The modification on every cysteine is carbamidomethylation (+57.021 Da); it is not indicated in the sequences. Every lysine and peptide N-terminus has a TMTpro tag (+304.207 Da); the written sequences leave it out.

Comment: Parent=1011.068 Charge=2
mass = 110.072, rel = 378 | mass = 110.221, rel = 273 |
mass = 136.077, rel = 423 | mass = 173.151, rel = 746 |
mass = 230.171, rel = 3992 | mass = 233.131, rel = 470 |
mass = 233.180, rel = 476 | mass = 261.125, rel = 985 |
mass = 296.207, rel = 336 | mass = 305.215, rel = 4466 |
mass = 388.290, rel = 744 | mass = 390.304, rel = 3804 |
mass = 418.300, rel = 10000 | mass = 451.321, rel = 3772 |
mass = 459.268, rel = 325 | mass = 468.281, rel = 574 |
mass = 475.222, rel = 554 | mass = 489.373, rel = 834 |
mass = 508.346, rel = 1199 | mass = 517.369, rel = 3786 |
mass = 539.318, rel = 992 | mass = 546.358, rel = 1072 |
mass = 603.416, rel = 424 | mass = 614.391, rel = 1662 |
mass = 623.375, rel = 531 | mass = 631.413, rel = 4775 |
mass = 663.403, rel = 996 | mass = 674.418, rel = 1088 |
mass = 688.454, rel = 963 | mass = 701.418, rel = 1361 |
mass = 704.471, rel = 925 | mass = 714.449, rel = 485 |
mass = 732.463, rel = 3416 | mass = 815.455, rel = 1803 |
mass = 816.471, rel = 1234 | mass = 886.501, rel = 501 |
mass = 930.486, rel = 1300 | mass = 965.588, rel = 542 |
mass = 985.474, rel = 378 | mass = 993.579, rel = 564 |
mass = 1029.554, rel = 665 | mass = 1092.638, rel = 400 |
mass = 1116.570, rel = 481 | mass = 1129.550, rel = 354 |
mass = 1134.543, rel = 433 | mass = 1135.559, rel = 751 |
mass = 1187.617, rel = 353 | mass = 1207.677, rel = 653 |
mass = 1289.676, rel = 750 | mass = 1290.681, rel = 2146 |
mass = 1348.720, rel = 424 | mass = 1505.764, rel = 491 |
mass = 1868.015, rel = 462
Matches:
* LVNTPYVDNSYK: 99%
Modified residues: only the fixed ones | Bonds covered: 10 of 11 | Protein: Serine beta-lactamase-like protein LACTB, mitochondrial (Lactb, Q9EP89) | Location: 387-398 | Observed mass: 2020.121 Da
Explained peaks: 136.077 imm(Y), 233.131 int. PY-CO, 261.125 int. PY, 305.215 whole tag, 390.304 a1, 418.300 b1, 451.321 y1, 475.222 int. PYVD, 489.373 a2, 517.369 b2, 603.416 a3, 614.391 y2, 631.413 b3, 701.418 y3, 714.449 b4-H2O, 732.463 b4, 815.455 y4, 930.486 y5, 1029.554 y6, 1289.676 y8

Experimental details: The sample material stems from Mus musculus. Chronic restraint stress was used to model depression in mice, and proteins of the medial prefrontal cortex were compared between stressed and control mice by TMT-labelled quantitative proteomics. Differential proteins were analysed for functional enrichment, pointing to synaptic function, autophagy and Wnt2b/beta-catenin signalling. Sample details: material: medial prefrontal cortex. Peptides were produced with trypsin as the protease. MS/MS acquired on Orbitrap Fusion Lumos.